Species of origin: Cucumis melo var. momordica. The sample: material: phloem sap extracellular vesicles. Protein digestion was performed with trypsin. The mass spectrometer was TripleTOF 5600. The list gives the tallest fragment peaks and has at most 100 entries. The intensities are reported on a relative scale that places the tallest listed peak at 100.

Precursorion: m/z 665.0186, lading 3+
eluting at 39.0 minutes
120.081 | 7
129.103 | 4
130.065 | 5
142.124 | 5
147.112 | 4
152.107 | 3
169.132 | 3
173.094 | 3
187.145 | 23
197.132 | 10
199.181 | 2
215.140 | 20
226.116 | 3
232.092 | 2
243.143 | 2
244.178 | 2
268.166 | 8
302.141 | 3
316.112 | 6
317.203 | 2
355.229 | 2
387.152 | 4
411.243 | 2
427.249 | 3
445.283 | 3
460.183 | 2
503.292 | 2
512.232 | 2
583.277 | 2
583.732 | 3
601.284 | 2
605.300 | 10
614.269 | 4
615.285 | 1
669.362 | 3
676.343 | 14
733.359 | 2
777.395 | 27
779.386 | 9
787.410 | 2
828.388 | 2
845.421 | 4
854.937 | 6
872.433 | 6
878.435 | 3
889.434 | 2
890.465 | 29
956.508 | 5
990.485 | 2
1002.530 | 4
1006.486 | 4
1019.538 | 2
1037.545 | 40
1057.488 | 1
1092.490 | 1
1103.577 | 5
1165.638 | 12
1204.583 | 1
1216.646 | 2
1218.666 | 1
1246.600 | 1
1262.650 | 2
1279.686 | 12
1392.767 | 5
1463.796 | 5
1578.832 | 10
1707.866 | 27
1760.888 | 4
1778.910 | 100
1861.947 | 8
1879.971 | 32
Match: LTAEDALNKFLTAC[+57.0215]QGIK [0.99]
Modifications: carbamidomethylation on C14; Elemental formula: C87H145N23O28S; Error: -0.5 ppm; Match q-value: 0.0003; Protein: Cyclic phosphodiesterase-like (E5676_scaffold255G008500, A0A5D3CNS3); Taxon: Cucumis melo
Annotated peaks: immonium F (120.081), y1-H2O (129.103), y1 (147.112), a2 (187.145), b2-H2O (197.132), b2 (215.140), b3-H2O (268.166), AED internal (316.112), AEDA internal (387.152), y4 (445.283), b5-H2O (512.232), b6-H2O (583.277), b6 (601.284), y5 (605.300), y6 (676.343), y7 (777.395), y15-H2O(2+) (845.421), y8 (890.465), b9 (956.508), y9-H2O (1019.538), y9 (1037.545), b10 (1103.577), y10 (1165.638), b11 (1216.646), y11-NH3 (1262.650), y11 (1279.686), y12 (1392.767), y13 (1463.796), y14 (1578.832), y15 (1707.866), y16-H2O (1760.888), y16 (1778.910), y17-H2O (1861.947), y17 (1879.971)